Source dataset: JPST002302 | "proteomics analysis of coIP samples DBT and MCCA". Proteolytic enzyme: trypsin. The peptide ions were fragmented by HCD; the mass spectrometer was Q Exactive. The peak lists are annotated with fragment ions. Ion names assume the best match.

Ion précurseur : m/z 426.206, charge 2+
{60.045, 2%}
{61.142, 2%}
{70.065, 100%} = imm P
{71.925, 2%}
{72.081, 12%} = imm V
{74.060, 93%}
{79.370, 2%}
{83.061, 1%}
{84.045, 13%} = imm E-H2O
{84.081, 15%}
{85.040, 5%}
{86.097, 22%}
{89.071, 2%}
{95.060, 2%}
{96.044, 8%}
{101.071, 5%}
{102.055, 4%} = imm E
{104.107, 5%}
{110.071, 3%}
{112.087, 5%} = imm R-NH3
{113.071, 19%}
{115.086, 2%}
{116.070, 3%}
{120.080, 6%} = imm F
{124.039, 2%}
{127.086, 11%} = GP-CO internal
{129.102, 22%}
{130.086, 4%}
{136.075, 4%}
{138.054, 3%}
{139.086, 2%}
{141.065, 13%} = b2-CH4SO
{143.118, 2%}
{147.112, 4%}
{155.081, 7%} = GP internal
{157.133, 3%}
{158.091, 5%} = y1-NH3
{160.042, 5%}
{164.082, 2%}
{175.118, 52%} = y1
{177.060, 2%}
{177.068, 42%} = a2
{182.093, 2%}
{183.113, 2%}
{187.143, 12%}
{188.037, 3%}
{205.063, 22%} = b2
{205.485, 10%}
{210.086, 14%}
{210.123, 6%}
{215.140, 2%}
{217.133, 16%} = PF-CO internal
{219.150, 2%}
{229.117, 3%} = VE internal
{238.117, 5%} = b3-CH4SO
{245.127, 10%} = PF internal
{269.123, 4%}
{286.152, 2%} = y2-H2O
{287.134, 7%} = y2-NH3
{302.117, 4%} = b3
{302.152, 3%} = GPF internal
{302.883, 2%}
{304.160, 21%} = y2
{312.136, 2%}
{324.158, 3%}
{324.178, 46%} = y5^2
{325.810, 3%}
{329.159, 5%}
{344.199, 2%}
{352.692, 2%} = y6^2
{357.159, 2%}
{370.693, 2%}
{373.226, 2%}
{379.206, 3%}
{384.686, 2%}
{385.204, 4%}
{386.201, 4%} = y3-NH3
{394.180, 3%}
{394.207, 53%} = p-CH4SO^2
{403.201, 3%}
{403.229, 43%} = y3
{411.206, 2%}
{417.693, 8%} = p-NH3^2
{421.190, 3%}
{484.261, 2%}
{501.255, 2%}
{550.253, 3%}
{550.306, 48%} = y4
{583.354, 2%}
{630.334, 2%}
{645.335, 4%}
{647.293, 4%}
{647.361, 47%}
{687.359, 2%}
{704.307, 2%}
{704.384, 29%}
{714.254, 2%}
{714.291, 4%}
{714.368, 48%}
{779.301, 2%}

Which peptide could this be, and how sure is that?
M(+15.99)GPFVER (near certain, 99%)

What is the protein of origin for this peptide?
EH domain-containing protein 2 (Ehd2, Q8BH64), residues 419 to 425.